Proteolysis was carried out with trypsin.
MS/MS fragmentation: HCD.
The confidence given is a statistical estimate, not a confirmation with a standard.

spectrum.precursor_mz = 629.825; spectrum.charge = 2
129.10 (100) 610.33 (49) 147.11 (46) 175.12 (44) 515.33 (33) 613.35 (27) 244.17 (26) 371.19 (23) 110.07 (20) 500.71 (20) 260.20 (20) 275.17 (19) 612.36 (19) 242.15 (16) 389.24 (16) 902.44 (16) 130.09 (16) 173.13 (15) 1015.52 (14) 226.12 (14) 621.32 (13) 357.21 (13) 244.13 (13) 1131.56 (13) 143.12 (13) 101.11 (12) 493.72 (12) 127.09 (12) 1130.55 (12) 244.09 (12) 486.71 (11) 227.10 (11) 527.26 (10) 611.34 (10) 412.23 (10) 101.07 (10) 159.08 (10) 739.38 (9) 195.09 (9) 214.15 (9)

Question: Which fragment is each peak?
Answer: {"y(1)": 147.11, "y(3)": 275.17, "y(4)": 412.23, "y(6)": 610.33, "y(8)": 902.44, "y(9)": 1015.52, "y(10)": 1130.55, "b(2)": 244.13, "b(3)": 357.21, "y(1)-H2O": 129.10, "y(1)-NH3": 130.09, "b(2)-H2O": 226.12, "b(2)-NH3": 227.10, "a(1)": 101.11, "H immonium": 110.07, "y(10) 13C": 1131.56}

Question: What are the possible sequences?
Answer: {"KDLYEPTHGAK": 0.99}

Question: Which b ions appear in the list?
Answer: b2 and b3.